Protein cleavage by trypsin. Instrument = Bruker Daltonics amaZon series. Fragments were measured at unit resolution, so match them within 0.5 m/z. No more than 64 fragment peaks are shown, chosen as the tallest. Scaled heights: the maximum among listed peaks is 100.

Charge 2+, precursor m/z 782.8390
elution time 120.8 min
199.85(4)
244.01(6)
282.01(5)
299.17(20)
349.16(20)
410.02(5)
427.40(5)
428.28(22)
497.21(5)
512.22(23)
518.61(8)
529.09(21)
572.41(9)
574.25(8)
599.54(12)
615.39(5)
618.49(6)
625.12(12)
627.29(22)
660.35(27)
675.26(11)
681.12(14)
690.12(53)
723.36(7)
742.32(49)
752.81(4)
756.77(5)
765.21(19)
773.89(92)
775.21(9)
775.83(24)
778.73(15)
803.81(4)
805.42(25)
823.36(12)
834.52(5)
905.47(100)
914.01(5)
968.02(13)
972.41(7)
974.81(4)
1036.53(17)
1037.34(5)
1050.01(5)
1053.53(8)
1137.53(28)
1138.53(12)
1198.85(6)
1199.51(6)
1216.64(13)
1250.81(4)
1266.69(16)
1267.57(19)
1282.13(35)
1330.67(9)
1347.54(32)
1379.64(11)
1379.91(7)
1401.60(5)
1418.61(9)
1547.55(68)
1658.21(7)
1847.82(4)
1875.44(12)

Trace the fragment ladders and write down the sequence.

The neutral mass of the precursor (m/z 782.8390, 2+) is 1563.663 Da.

For the y series, read from the C-terminus and start from water plus a proton (19.018):
y(n) 349.16: +330.14 = a stretch of undetermined residues
y(n) 627.29: +278.13 = a gap, perhaps D + Y, or F + M, or M + M(+15.99)
y(n) 742.32: +115.03 = D
y(n) 905.47: +163.15 = Y
y(n) 1036.53: +131.06 = M
y(n) 1137.53: +101.00 = T
y(n) 1266.69: +129.16 = E
y(n) 1379.64: +112.95 = L/I
Between the last y ion and the whole peptide (MH+): 185.03 = a gap, perhaps A + N, or G + K/Q

b series, read from the N-terminus, starting from a proton (1.007):
b(n) 299.17: +298.16 = a stretch of undetermined residues
b(n) 428.28: +129.11 = E
b(n) 529.09: +100.81 = T
b(n) 660.35: +131.26 = M
b(n) 823.36: +163.01 = Y
b(n) 1053.53: +230.17 = a gap, perhaps D + D, or E + T, or M + V
b(n) 1216.64: +163.11 = Y
b(n) 1347.54: +130.90 = M
b(n) 1418.61: +71.07 = A
Delta mass, final b ion to full peptide (MH+ minus water): 128.05 = K/Q

From b 1053.53, y 627.29 and the neutral mass: 115.14 = D

Partial sequence: {185.03}LETMYDDYMA(K/Q). Each L may be isoleucine.

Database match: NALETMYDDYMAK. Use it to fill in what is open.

The gap of 185.03 is NA, calculated 185.080.
The whole peptide comes to 1563.659 Da, against 1563.663 measured.

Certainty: very strong, 99%
Fragment assignments: 349.16 [y3] | 627.29 [y5] | 742.32 [y6] | 905.47 [y7] | 1036.53 [y8] | 518.61 [y8++] | 1137.53 [y9] | 1266.69 [y10] | 1379.64 [y11] | 690.12 [y11++] | 299.17 [b3] | 428.28 [b4] | 529.09 [b5] | 660.35 [b6] | 823.36 [b7] | 1053.53 [b9] | 1216.64 [b10] | 1347.54 [b11] | 1418.61 [b12] | 282.01 [b3-NH3] | 805.42 [b7-H2O] | 1199.51 [b10-NH3] | 1330.67 [b11-NH3] | 1401.60 [b12-NH3] | 512.22 [y4 or b5-NH3] | 773.89 [precursor-H2O++] | 1037.34 [y8 isotope] | 1138.53 [y9 isotope]